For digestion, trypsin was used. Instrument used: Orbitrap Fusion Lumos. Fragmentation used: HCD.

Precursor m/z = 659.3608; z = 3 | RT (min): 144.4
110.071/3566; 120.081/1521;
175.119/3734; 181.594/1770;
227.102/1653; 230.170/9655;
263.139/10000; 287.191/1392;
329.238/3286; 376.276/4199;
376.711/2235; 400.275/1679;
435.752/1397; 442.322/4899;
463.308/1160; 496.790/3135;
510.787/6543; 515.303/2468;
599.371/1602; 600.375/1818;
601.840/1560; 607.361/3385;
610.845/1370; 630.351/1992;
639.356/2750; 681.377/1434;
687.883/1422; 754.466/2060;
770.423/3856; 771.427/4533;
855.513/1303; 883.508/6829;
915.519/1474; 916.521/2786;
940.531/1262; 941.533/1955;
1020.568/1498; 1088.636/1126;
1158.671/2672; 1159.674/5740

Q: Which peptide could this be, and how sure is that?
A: (+229.16)-VIPSQEHLSGPLPEPF, confident

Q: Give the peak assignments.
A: 263.139: y2, 329.238: b1, 442.322: b2, 754.466: b5, 883.508: b6, 1020.568: b7, 510.787: b7++, 610.845: b9++, 639.356: b10++, 687.883: b11++, 601.840: b9-H2O++, 630.351: b10-H2O++, 855.513: a6, 227.102: int(PE), 110.071: imm. H, 120.081: imm. F, 230.170: cleaved tag

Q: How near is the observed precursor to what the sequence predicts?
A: From the calculated m/z, 659.3612, an error of -0.6 ppm follows.

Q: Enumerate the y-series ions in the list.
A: y2.